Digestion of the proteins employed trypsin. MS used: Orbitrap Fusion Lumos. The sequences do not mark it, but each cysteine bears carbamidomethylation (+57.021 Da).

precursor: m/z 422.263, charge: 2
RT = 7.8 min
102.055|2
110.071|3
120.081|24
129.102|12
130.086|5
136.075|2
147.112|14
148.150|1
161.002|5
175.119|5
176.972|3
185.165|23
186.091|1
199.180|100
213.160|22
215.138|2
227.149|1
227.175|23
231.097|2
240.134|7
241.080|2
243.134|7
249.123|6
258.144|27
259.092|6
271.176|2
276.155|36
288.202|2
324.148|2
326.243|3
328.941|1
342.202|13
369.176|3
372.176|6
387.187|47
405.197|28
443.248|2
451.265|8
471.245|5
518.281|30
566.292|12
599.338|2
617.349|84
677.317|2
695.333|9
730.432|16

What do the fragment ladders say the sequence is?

With m/z 422.263 and charge 2+, the precursor has a neutral mass of 842.511 Da.

y fragments, read from the C-terminus, starting with one water and one proton (19.018):
y1 147.112: +128.094 = K
y2 276.155: +129.043 = E
y3 405.197: +129.042 = E
y4 518.281: +113.084 = L/I
y5 617.349: +99.068 = V
y6 730.432: +113.083 = L/I
Spacing between the final y ion and MH+: 113.09 = L/I

b series, N-terminal residue first, counted from a proton (1.007):
b2 227.175: +226.168 = possibly L/I + L/I
b3 326.243: +99.068 = V

It matches LIVIEEK, which is 842.511 Da by calculation. The ladders do not distinguish L from I.

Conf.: 0.99
Fragment ions:
| m/z | ion |
|---|---|
| 199.18 | a2 |
| 617.35 | y5 |
| 387.19 | y3-H2O |
| 276.16 | y2 |
| 518.28 | y4 |
| 405.20 | y3 |
| 258.14 | y2-H2O |
| 185.17 | int(IV-CO) |
| 227.18 | b2 |
| 213.16 | int(IV) |
| 730.43 | y6 |
| 147.11 | y1 |
| 342.20 | int(VIE) |
| 129.10 | y1-H2O |
| 243.13 | int(IE) |
| 259.09 | int(EE) |
| 372.18 | int(IEE) |
| 471.25 | int(VIEE) |
| 130.09 | y1-NH3 |
| 326.24 | b3 |
| 215.14 | int(IE-CO) |
| 231.10 | int(EE-CO) |
| 241.08 | int(EE-H2O) |
| 599.34 | y5-H2O |
| 102.06 | E immonium |